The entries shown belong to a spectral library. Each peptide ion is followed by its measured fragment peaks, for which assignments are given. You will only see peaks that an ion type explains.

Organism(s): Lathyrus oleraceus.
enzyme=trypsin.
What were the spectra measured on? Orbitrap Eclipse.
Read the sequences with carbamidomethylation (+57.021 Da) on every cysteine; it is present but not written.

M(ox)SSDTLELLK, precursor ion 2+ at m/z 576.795
mz: 84.044 height: 370 annotation: immonium E-H2O
mz: 86.096 height: 784 annotation: immonium L/I
mz: 102.054 height: 295 annotation: immonium E
mz: 129.101 height: 657 annotation: y(1)-H2O
mz: 130.085 height: 411 annotation: y(1)-NH3
mz: 147.112 height: 783 annotation: y(1)
mz: 171.075 height: 307 annotation: b(2)-CH4SO
mz: 207.079 height: 468 annotation: a(2)
mz: 235.074 height: 687 annotation: b(2)
mz: 258.108 height: 387 annotation: b(3)-CH4SO
mz: 260.196 height: 377 annotation: y(2)
mz: 373.280 height: 499 annotation: y(3)
mz: 494.272 height: 260 annotation: y(9)-H2O^2
mz: 502.323 height: 491 annotation: y(4)
mz: 544.795 height: 281 annotation: precursor-CH4SO^2
mz: 615.408 height: 456 annotation: y(5)
mz: 716.455 height: 776 annotation: y(6)
mz: 831.480 height: 518 annotation: y(7)
mz: 918.514 height: 999 annotation: y(8)
Probability correct: 99%

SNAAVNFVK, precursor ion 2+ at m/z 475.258
mz: 84.080 height: 126 annotation: immonium K-NH3
mz: 87.055 height: 54 annotation: immonium N
mz: 120.081 height: 174 annotation: immonium F
mz: 129.102 height: 151 annotation: y(1)-H2O
mz: 130.086 height: 177 annotation: y(1)-NH3
mz: 147.113 height: 266 annotation: y(1)
mz: 174.087 height: 133 annotation: a(2)
mz: 184.072 height: 55 annotation: b(2)-H2O
mz: 185.056 height: 321 annotation: b(2)-NH3
mz: 202.082 height: 999 annotation: b(2)
mz: 214.119 height: 193 annotation: internal VN
mz: 234.124 height: 124 annotation: internal NF-CO
mz: 246.181 height: 215 annotation: y(2)
mz: 256.093 height: 143 annotation: b(3)-NH3
mz: 262.119 height: 119 annotation: internal NF
mz: 273.119 height: 300 annotation: b(3)
mz: 285.156 height: 138 annotation: internal AVN
mz: 316.164 height: 49 annotation: a(4)
mz: 327.130 height: 188 annotation: b(4)-NH3
mz: 344.158 height: 65 annotation: b(4)
mz: 356.193 height: 69 annotation: internal NAAV
mz: 361.189 height: 440 annotation: internal VNF
mz: 393.250 height: 268 annotation: y(3)
mz: 432.225 height: 149 annotation: internal AVNF
mz: 460.257 height: 52 annotation: internal VNFV
mz: 490.266 height: 104 annotation: y(4)-NH3
mz: 507.293 height: 459 annotation: y(4)
mz: 606.362 height: 981 annotation: y(5)
mz: 677.398 height: 657 annotation: y(6)
mz: 748.435 height: 714 annotation: y(7)
mz: 845.449 height: 58 annotation: y(8)-NH3
Probability correct: 99%